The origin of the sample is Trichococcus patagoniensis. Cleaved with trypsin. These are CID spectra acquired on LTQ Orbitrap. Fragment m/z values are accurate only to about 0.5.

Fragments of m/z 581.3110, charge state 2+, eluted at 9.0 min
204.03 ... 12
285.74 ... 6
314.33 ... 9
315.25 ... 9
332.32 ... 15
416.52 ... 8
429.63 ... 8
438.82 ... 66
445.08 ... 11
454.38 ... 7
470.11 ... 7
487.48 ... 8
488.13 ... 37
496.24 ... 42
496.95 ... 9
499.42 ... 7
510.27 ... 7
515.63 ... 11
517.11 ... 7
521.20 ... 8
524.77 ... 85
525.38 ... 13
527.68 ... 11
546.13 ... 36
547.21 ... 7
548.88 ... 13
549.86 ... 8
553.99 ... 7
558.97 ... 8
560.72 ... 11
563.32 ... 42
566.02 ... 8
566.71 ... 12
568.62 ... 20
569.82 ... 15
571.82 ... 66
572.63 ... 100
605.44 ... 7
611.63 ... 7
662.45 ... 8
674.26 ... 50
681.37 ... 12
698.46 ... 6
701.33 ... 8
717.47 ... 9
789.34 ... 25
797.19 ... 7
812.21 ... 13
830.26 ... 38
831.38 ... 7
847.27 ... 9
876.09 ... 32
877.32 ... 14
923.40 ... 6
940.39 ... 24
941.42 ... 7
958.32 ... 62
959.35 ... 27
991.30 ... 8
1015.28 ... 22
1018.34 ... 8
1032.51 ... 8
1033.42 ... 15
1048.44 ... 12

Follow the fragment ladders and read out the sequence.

From precursor m/z 581.3110 and charge 2+, the neutral mass comes to 1160.607 Da.

y ladder, read from the C-terminal end, beginning with water plus a proton (19.018):
y2 204.03: +185.01 = a gap (could be A + N, or G + K/Q, in either order)
y4 445.08: +241.05 = a gap (could be K/Q + L/I, in either order)
y5 546.13: +101.05 = T
y6 674.26: +128.13 = K/Q
y7 789.34: +115.08 = D
y9 991.30: +201.96 = a gap (could be A + M, or D + S, or T + T, in either order)
y10 1048.44: +57.14 = G
Spacing between the final y ion and MH+: 113.17 = L/I

The b-ion series, read from the N-terminus, with a start of 1.007 (one proton):
b(n) 488.13: +487.12 = an unread stretch
b(n) 830.26: +342.13 = a gap (could be R + W, in either order)
b(n) 958.32: +128.06 = K/Q
b(n) 1015.28: +56.96 = G
What remains between the final b ion and the whole peptide (MH+, less water)? 128.32 = K/Q

Given the precursor mass, the b ion at 830.26 and the y ion at 445.08 break bonds that are 112.72 apart: L/I

Together the steps give LG[gap 201.96]D(K/Q)TL(K/Q)G(K/Q), with each open stretch written as its mass. L stands for leucine or isoleucine, which have the same mass.

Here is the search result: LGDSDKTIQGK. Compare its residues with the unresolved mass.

201.96: DS, 202.059 by calculation
Whole peptide: calculated 1160.604 Da, measured 1160.607.

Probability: 0.99
Fragment matches: 204.03 y2, 429.63 y8-18(2+), 438.82 y8(2+), 445.08 y4, 470.11 b5-18, 488.13 b5, 496.24 y9(2+), 524.77 y10(2+), 546.13 y5, 547.21 y5+i, 572.63 p-18(2+), 674.26 y6, 789.34 y7, 812.21 b8-18, 830.26 b8, 831.38 b8+i, 940.39 b9-18, 958.32 b9, 959.35 b9+i, 991.30 y9, 1015.28 b10, 1048.44 y10